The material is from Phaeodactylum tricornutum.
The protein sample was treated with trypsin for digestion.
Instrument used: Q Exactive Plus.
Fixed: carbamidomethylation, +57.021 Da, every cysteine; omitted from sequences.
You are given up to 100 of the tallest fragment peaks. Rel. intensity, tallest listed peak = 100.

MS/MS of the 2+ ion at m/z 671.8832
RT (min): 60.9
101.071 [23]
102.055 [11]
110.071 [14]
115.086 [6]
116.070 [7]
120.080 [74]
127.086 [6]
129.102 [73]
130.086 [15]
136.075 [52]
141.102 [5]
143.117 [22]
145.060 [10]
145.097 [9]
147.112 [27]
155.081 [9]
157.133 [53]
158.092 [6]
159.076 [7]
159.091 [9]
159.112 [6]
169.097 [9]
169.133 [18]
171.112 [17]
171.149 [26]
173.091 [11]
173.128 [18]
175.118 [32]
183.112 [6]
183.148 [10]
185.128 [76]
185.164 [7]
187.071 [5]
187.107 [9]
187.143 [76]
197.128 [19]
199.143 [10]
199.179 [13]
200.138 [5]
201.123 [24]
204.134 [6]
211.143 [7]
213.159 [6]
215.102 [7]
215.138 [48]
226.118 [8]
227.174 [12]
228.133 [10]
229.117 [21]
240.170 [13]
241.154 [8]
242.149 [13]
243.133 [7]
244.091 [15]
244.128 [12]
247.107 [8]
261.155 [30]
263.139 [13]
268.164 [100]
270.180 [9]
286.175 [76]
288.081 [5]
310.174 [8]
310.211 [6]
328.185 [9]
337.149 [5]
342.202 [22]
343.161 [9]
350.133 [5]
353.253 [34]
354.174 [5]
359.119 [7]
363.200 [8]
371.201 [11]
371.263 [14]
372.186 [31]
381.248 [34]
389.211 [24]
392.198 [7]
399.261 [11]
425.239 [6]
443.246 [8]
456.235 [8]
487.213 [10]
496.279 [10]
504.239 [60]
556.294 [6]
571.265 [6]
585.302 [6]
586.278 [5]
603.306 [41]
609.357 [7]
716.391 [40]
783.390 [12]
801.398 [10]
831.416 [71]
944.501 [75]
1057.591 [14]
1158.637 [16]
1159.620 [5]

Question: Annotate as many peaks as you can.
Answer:
- y1, 147.11
- y2, 261.16
- y3, 389.21
- y4, 504.24
- y5, 603.31
- y6, 716.39
- y7, 831.42
- y8, 944.50
- y9, 1057.59
- y10, 1158.64
- b2, 185.13
- b3, 286.18
- b4, 399.26
- y1-H2O, 129.10
- y1-NH3, 130.09
- y2-NH3, 244.13
- y3-H2O, 371.20
- y3-NH3, 372.19
- y4-NH3, 487.21
- y5-H2O, 585.30
- y5-NH3, 586.28
- b3-H2O, 268.16
- b4-H2O, 381.25
- b6-H2O, 609.36
- a2, 157.13
- a4, 371.26
- AT-CO internal, 145.10
- AT-H2O internal, 155.08
- AT internal, 173.09
- IV-CO internal, 185.16
- VD-CO internal, 187.11
- TI-CO internal, 187.14
- TI-H2O internal, 197.13
- II-CO internal, 199.18
- ID-CO internal, 201.12
- IV internal, 213.16
- VD internal, 215.10
- TI internal, 215.14
- II internal, 227.17
- ID internal, 229.12
- DQ internal, 244.09
- DIV internal, 328.19
- IID internal, 342.20
- VDQ internal, 343.16
- TIID internal, 443.25
- immonium Q, 101.07

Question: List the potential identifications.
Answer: LATIIDIVDQNK (confidence 0.99)